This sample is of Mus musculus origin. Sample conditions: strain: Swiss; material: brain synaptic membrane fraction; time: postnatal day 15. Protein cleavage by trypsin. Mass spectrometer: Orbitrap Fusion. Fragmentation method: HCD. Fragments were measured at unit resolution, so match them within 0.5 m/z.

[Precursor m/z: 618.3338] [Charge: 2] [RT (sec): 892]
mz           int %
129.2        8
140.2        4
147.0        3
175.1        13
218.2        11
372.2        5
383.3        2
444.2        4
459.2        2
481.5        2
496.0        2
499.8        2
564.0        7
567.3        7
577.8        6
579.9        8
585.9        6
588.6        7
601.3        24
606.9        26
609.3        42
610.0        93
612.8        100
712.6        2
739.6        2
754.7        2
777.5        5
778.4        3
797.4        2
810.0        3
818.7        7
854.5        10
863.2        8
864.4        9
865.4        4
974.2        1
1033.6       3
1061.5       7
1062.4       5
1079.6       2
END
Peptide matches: {"QSRSPLPSHAR": "99%"}
Mods: none | Precursor error: -0.0 ppm | Cleavages seen: 4 of 10 | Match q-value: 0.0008 | From protein: Isoform 4 of Myelin basic protein (Mbp, P04370-4) | Location: 63-73 | Organism: Mus musculus
What each peak is: 175.1 -> y1; 372.2 -> b3; 459.2 -> b4; 567.3 -> y5; 609.3 -> prec-H2O++; 777.5 -> y7; 778.4 -> y7 M+1; 864.4 -> y8; 865.4 -> y8 M+1; 1033.6 -> a10; 1061.5 -> b10; 1062.4 -> b10 M+1